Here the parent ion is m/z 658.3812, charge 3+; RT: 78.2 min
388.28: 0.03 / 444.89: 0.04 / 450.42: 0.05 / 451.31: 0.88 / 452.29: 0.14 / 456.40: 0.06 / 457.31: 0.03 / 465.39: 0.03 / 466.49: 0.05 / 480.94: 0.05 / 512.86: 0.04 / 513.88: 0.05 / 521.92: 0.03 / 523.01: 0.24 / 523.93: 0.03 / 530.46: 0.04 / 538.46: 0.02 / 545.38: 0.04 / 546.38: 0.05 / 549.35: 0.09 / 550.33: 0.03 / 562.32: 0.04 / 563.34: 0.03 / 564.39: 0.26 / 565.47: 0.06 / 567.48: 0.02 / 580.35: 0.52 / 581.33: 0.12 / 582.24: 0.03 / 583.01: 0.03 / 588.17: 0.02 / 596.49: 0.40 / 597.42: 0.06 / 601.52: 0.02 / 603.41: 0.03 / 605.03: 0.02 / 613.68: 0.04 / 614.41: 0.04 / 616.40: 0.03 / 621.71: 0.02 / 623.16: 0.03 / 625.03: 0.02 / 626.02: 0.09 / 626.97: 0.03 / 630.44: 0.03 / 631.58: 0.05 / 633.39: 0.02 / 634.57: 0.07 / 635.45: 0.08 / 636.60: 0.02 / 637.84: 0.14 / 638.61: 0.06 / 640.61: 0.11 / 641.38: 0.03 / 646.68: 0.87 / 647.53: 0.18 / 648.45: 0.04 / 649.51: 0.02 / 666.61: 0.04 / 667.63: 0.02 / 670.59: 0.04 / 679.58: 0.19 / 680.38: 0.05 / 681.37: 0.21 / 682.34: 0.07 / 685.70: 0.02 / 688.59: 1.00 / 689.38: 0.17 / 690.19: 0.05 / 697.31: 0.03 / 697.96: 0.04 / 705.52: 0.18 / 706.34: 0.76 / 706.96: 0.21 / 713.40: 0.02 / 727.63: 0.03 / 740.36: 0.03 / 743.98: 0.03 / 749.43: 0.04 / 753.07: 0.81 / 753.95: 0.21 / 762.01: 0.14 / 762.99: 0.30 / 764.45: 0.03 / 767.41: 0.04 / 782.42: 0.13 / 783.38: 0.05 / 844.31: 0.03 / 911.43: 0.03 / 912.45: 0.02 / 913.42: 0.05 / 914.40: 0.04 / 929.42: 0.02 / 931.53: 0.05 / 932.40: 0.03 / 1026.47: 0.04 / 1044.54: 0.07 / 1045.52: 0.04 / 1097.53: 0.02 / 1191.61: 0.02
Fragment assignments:
| m/z | ion |
|---|---|
| 451.31 | y1 |
| 580.35 | y2 |
| 681.37 | y3 |
| 782.42 | y4 |
| 929.42 | y5 |
| 705.52 | b4 |
| 931.53 | b6 |
| 1044.54 | b7 |
| 523.01 | b7²⁺ |
| 1191.61 | b8 |
| 596.49 | b8²⁺ |
| 646.68 | b9²⁺ |
| 762.01 | b11²⁺ |
| 562.32 | y2-H2O |
| 764.45 | y4-H2O |
| 626.02 | y8-H2O²⁺ |
| 616.40 | b3-H2O |
| 637.84 | b9-H2O²⁺ |
| 688.59 | b10-H2O²⁺ |
| 753.07 | b11-H2O²⁺ |
| 452.29 | y1 iso1 |
| 581.33 | y2 iso1 |
| 682.34 | y3 iso1 |
| 783.38 | y4 iso1 |
| 932.40 | b6 iso1 |
| 1045.52 | b7 iso1 |
Assignment: [TMTpro]-MVVAPELFTTEK[TMTpro]
Conf.: 0.99
Modifications: a TMTpro tag on the N-terminus and a TMTpro tag on K12; Formula: C78[13C]14H151N15[15N]4O25S; Theoretical neutral mass: 1972.1200 Da; Explained intensity: 57%; Bond coverage: 7 of 11; Protein: Glycogen debranching enzyme (AGL, P35573); Taxon: Homo sapiens; Precursor neutral mass: 1972.122 Da

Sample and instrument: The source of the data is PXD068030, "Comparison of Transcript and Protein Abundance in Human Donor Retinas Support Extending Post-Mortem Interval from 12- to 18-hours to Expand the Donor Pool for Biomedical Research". The sample was obtained from Homo sapiens. Recorded for this sample: material: retina (macular punch inferior to fovea); mixed in multiplex: post-mortem interval 12 h and 18 h, 7 donors; fraction: high pH fraction 31% acetonitrile. Enzyme used for proteolysis: trypsin. Mass spectrometer Orbitrap Eclipse, fragmentation CID. Fragment tolerance: 0.5 m/z.